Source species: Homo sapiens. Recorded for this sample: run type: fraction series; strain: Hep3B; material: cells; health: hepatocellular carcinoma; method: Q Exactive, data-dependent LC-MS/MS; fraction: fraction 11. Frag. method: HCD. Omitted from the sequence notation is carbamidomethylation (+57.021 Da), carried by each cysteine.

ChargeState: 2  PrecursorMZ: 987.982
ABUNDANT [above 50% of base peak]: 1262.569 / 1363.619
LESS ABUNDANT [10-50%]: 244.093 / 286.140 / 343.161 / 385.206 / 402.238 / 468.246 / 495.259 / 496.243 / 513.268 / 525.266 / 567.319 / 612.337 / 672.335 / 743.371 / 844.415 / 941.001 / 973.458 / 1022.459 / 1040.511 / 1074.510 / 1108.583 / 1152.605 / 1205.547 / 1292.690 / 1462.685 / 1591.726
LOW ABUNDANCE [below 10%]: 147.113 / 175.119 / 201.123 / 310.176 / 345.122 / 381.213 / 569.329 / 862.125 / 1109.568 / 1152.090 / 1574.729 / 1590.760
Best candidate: VGLDQVTGMTETAFGSAYK [near certain]
Modifications: none | Theoretical neutral mass: 1973.9404 Da | Backbone bonds with an ion: 15 of 18 | Source protein: Myosin-10 (MYH10, P35580) | Protein positions: 626-644 | Order taken from the database: V1-D4
Assigned peaks: 147.11 -> y1, 201.12 -> int VT, 244.09 -> int DQ, 286.14 -> int GLD, 310.18 -> y2, 343.16 -> int DQV, 381.21 -> y3, 385.21 -> b4, 468.25 -> y4, 495.26 -> b5-H2O, 496.24 -> b5-NH3, 513.27 -> b5, 525.27 -> y5, 612.34 -> b6, 672.34 -> y6, 743.37 -> y7, 844.42 -> y8, 973.46 -> y9, 1074.51 -> y10, 1205.55 -> y11, 1262.57 -> y12, 1363.62 -> y13, 1462.69 -> y14, 1590.76 -> y15